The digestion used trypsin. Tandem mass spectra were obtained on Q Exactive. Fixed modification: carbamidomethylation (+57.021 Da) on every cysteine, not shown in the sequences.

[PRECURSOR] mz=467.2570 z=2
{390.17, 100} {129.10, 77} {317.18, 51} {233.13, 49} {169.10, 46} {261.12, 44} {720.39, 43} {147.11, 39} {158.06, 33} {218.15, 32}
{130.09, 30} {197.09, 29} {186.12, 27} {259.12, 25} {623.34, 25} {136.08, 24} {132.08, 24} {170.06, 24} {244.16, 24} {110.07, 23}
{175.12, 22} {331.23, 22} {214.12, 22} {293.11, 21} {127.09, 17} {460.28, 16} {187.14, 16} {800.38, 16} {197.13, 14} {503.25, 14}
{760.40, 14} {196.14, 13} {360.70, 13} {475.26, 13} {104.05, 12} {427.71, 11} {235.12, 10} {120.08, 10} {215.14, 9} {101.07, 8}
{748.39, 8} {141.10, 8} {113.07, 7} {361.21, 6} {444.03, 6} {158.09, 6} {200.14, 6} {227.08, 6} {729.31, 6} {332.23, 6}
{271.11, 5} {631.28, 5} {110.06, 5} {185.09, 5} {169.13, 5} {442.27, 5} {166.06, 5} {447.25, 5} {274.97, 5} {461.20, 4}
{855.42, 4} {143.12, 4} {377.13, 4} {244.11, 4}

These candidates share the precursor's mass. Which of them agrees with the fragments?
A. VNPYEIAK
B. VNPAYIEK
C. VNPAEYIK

Select A (VNPYEIAK). Ion types: b and y; matched: 8 for A, 5 for B and 5 for C.

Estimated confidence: almost certain, 99%
What each peak is: 129.10 = y1-H2O, 130.09 = y1-NH3, 136.08 = Imm-Y, 147.11 = y1, 186.12 = a2, 197.09 = b2-NH3, 200.14 = y2-H2O, 214.12 = b2, 218.15 = y2, 331.23 = y3, 360.70 = y6²⁺, 390.17 = internal PYE, 442.27 = y4-H2O, 460.28 = y4, 503.25 = internal PYEI, 623.34 = y5, 720.39 = y6